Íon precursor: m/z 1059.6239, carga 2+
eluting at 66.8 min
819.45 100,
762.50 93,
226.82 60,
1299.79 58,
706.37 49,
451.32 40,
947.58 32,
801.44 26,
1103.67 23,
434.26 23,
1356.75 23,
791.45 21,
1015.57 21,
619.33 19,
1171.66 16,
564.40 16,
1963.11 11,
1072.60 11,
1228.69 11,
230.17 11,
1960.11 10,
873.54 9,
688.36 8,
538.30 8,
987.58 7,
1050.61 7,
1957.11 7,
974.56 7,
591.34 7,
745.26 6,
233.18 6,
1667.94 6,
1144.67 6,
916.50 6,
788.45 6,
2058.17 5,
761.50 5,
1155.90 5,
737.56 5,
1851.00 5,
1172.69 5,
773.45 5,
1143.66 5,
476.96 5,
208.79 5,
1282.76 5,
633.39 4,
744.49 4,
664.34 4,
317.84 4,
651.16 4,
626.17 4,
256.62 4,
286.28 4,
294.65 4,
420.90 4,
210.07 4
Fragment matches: y(1) +K(+304.21) (451.32), y(2) +L (564.40), y(4) +PT (762.50), y(6) +GQ (947.58), y(8) +GV (1103.67), y(10) +PV (1299.79), b(1) +(+304.21)-E (434.26), b(3) +GQ (619.33), b(4) +S (706.37), b(5) +L (819.45), b(6) +P (916.50), b(7) +V (1015.57), b(8) +G (1072.60), b(9) +V (1171.66), b(10) +G (1228.69), b(11) +Q (1356.75), b(14) +PTL (1667.94), y(4)-H2O (744.49), y(5)-NH3 (873.54), y(10)-NH3 (1282.76), b(4)-H2O (688.36), b(5)-H2O (801.44), a(3) (591.34), a(5) (791.45), a(7) (987.58), a(9) (1143.66), prec-H2O(2+) (1050.61), int. PVGVGQ (538.30), a(9) M+1 (1144.67)
Likeliest peptide: (+304.21)-EGQSLPVGVGQPTLK(+304.21)
Posterior probability: 99%
Modifications: a TMTpro tag on the N-terminus and a TMTpro tag on K15; Molecular formula: C82[13C]14H162N20[15N]4O28; Calculated mass: 2117.2341 Da; Intensity explained: 76%; Cleavages seen: 12 of 14; Precursor neutral mass: 2117.233 Da

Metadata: The enzyme used for digestion was trypsin. What were the spectra measured on? Orbitrap Fusion Lumos.